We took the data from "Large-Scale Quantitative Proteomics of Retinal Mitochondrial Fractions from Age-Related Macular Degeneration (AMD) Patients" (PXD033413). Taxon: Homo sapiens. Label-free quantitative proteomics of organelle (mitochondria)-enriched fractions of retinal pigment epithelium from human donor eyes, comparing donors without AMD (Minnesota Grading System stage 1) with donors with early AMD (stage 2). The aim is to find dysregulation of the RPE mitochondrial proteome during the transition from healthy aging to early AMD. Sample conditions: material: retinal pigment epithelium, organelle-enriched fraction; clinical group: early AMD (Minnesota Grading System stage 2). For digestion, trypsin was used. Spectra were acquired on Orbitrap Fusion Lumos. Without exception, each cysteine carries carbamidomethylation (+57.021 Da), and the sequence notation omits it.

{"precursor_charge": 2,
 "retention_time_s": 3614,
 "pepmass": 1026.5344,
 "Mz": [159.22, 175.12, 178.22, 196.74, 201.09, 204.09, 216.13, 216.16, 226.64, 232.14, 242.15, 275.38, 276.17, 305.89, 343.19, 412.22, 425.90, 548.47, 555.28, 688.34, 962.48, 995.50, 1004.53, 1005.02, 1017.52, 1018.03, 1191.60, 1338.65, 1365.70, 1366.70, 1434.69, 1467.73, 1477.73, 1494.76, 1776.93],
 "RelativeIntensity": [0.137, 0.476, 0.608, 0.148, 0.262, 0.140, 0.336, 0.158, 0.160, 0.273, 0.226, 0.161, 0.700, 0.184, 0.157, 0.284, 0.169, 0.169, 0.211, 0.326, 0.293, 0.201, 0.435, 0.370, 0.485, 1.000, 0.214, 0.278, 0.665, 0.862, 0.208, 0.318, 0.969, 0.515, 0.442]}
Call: GALTSKPYAFTARPWETR - probable
Modifications: none | Monoisotopic mass: 2051.0589 Da | Matched intensity: 49% | Bond coverage: 6 of 17 | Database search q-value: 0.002 | Source protein: NADH-ubiquinone oxidoreductase 75 kDa subunit, mitochondrial (NDUFS1, P28331) | Position in protein: 229-246 | Specificity: one end was not made by the enzyme
Fragment assignments: 175.12 y1; 276.17 y2; 688.34 y5; 1494.76 y12; 242.15 b3; 343.19 b4; 1776.93 b16; 1477.73 y12-NH3; 412.22 b5-H2O; 1191.60 b12-NH3; 1017.52 precursor-H2O 2+; 1018.03 precursor-NH3 2+; 216.13 int(SK)